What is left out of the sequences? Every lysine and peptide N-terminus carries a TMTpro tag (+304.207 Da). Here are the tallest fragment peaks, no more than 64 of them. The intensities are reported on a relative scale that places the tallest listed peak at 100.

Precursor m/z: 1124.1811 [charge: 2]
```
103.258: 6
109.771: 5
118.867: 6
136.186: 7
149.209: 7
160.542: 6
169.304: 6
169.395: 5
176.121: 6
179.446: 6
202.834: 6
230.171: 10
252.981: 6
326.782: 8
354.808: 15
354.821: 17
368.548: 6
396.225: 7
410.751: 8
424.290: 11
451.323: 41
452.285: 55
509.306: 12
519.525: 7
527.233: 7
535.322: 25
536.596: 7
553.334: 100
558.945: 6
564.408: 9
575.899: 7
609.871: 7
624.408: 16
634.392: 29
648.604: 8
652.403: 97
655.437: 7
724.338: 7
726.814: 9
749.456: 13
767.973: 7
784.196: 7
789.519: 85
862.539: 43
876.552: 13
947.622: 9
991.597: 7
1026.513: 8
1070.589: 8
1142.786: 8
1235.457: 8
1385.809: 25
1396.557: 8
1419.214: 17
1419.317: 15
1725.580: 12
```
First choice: FTVPIPALNNSPQLK
Confidence: near certain, 99%
Chemical formula: C92[13C]14H173N21[15N]4O27 | Calculated mass: 2246.3284 Da | Error: +8.6 ppm | Matched intensity: 63% | Cleavages seen: 9 of 14 | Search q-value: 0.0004 | Source protein: Sorting nexin-15 (Snx15, Q91WE1) | Position in protein: 106-120 | Species: Mus musculus | Stretches of unproven order: P6-N10, P12-Q13
Ion assignments:
mz,ion
396.225,int. PALN
424.290,a1
451.323,y1
452.285,b1
535.322,b2-H2O
553.334,b2
564.408,y2
624.408,a3
634.392,b3-H2O
652.403,b3
749.456,b4
789.519,y4
862.539,b5
876.552,y5
1385.809,y10

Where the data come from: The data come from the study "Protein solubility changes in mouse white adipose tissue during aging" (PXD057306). Biological source: Mus musculus. Experimental condition: run type: fraction series; material: white adipose tissue; fraction: basic pH reverse phase fraction 12. The protease used was trypsin. Mass spectrometer: Q Exactive HF. Fragmentation method: HCD.